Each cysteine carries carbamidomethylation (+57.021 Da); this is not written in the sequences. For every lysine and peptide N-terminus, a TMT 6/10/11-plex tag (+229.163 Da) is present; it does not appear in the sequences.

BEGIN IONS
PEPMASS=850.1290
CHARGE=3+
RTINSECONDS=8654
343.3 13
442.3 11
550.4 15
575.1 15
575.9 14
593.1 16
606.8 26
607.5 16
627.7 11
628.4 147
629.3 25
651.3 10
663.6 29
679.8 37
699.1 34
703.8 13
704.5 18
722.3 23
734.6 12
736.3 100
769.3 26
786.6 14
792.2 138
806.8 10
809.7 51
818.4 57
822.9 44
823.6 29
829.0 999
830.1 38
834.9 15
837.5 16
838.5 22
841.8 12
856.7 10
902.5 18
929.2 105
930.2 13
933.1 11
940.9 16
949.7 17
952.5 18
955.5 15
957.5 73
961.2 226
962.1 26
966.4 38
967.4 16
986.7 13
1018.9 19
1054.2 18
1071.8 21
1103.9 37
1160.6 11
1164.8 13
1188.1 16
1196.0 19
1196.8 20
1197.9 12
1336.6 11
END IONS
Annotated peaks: 606.8 b8^2+; 628.4 b4; 629.3 b4 isotope; 663.6 b9^2+; 699.1 b10^2+; 736.3 y20^3+; 792.2 b12^2+; 961.2 y17^2+; 966.4 y9; 967.4 y9 isotope; 1103.9 y20^2+
ID: IVAN[Deamidated]GKGILAADESVGTM[Oxidation]GNR
Assignment confidence: secure, 98%
PTMs: deamidation on N4 and oxidation on M18 | Chemical formula: C102[13C]8H188N28[15N]2O36S | Theoretical neutral mass: 2547.3732 Da | Bond coverage: 6 of 20 | Precursor neutral mass: 2547.365 Da

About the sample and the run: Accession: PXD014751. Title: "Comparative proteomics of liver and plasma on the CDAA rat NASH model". The material is from Rattus norvegicus. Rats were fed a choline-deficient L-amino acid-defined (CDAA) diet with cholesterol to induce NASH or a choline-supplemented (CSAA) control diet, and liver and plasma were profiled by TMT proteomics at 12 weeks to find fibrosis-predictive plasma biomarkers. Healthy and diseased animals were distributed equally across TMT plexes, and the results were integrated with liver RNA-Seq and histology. Conditions of this sample: strain: Han Wistar (RjHan:WI); time: 12 weeks on diet; diet: CDAA and CSAA animals mixed in one TMT plex. The digesting enzyme was trypsin. Tandem mass spectra were obtained on Orbitrap Fusion Lumos by means of CID fragmentation. Fragments were measured at unit resolution, so match them within 0.5 m/z.